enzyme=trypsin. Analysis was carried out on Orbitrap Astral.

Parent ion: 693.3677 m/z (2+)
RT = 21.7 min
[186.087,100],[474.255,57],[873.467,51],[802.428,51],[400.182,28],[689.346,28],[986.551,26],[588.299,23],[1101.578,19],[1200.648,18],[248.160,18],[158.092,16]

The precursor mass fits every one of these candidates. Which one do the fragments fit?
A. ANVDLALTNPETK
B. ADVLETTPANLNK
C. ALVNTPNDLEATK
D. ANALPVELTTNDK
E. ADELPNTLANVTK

A, peptide ANVDLALTNPETK.

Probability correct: 99%
Peaks accounted for: {"a(2)": 158.092, "b(2)": 186.087, "y(2)": 248.160, "b(4)": 400.182, "y(4)": 474.255, "y(5)": 588.299, "y(6)": 689.346, "y(7)": 802.428, "y(8)": 873.467, "y(9)": 986.551, "y(10)": 1101.578, "y(11)": 1200.648}